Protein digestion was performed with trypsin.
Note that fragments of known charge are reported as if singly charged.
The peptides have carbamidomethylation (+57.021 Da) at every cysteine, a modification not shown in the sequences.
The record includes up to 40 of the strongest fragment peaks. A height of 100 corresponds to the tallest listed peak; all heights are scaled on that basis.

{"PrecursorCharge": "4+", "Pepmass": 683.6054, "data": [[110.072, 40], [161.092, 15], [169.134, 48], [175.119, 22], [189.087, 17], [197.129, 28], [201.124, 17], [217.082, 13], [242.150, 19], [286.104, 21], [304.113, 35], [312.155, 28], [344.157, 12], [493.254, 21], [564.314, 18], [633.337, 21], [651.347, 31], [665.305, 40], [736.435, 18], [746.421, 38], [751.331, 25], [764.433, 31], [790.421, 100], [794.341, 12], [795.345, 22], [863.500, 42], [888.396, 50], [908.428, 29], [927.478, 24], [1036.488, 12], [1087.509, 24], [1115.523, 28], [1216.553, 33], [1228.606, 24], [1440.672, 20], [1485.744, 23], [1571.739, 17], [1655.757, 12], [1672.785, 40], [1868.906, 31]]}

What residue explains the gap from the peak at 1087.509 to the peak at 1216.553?
Gap 129.044: glutamate (E), residue mass 129.043.

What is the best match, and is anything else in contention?
LLEHASIVPVTNQIECHPYLNQR, 0.99

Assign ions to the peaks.
110.072: immonium H, 169.134: internal-VP-CO, 175.119: y1, 197.129: internal-VP, 201.124: internal-SI, 242.150: internal-QI, 344.157: internal-TNQ, 564.314: b5, 633.337: b6-H2O, 651.347: b6, 736.435: a7, 746.421: b7-H2O, 764.433: b7, 790.421: y6, 863.500: b8, 927.478: y7, 1087.509: y8, 1216.553: y9, 1440.672: y11-NH3, 1571.739: y12, 1655.757: y13-NH3, 1672.785: y13, 1868.906: y15

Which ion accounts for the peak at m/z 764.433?
m/z 764.433 = b7; the first 7 residues (LLEHASI), charge 1+.

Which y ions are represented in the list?
y1, y6, y7, y8, y9, y12, y13 and y15.

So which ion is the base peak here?
Identity of m/z 790.421: y6 - the last 6 residues (PYLNQR), charge 1+.